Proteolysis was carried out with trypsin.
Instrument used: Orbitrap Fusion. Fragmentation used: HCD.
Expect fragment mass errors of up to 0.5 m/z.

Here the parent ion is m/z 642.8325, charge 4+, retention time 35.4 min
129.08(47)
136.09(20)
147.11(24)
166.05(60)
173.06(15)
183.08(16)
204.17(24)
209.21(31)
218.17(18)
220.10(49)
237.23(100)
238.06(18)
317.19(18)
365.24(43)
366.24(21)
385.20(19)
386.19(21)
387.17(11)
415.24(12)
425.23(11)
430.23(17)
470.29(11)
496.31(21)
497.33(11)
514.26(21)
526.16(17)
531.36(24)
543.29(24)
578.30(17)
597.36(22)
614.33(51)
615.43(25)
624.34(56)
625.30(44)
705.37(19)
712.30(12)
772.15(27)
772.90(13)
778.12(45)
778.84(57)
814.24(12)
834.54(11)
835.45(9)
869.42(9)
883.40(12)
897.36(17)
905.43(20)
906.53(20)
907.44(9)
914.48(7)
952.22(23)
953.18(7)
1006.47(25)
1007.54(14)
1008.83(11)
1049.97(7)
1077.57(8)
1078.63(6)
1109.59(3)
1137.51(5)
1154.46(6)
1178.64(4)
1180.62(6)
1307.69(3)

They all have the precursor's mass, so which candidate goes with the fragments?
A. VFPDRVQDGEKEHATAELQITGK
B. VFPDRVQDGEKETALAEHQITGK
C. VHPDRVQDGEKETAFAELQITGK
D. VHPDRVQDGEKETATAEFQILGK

D
Matched b and y ion counts: 6 for A, 6 for B, 11 for C and 14 for D.

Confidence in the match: 0.99
Ions assigned:
y1-18	129.08
y1	147.11
y2	204.17
a2	209.21
b2	237.23
y3	317.19
y4	430.23
y6	705.37
y21^3+	778.12
y7	834.54
y16^2+	869.42
y8	905.43
y9	1006.47
y9 isotope	1007.54
y10	1077.57
y10 isotope	1078.63
y11	1178.64
y12	1307.69